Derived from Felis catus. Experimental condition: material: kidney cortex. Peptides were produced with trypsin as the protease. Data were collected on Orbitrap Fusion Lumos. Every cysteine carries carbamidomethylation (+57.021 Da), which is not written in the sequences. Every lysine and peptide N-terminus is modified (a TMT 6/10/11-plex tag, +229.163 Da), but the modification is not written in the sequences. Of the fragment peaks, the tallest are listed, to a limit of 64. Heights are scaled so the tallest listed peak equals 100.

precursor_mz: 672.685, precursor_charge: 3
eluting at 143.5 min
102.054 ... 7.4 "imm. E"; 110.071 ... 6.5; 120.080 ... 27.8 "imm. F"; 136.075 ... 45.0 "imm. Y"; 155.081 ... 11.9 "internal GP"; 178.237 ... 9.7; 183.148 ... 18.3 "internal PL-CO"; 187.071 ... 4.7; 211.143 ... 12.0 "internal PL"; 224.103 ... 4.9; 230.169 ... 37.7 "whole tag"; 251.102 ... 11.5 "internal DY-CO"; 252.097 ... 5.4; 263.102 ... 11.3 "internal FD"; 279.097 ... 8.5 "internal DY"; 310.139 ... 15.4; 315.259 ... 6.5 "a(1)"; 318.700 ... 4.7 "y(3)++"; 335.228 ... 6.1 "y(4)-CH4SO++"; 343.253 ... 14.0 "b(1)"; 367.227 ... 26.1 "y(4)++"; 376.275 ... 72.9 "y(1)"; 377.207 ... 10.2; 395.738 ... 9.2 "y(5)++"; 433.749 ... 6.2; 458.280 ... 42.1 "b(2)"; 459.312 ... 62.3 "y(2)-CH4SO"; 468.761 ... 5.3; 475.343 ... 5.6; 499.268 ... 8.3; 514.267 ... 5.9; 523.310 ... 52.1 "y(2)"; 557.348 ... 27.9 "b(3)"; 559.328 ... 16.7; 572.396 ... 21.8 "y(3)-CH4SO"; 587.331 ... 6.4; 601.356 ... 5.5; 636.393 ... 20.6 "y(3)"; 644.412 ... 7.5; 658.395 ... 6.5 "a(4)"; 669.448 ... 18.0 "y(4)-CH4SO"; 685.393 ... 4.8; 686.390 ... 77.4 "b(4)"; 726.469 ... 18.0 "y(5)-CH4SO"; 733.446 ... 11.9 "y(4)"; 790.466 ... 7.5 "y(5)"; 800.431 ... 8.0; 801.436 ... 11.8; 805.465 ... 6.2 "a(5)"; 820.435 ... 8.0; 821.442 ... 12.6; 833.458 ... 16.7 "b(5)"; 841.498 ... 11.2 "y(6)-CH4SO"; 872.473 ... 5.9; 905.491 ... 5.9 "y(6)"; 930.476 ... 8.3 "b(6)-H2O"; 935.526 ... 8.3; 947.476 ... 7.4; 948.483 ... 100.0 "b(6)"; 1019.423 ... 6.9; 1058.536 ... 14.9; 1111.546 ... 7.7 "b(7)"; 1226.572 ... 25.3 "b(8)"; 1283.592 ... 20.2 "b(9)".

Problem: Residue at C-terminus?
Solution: Lysine, symbol K.

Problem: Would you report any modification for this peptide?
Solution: Modified: yes (oxidation on M12).

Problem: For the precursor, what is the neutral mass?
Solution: Taking the proton mass 1.00728 off the m/z and then multiplying by 3 gives 2015.033 Da.

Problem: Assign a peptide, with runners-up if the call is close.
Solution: IDVEFDYDGPLM(ox)K [high, 99%]

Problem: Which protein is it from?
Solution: 4-aminobutyrate aminotransferase, mitochondrial (ABAT, A0ABI7WPM3), residues 35 to 47.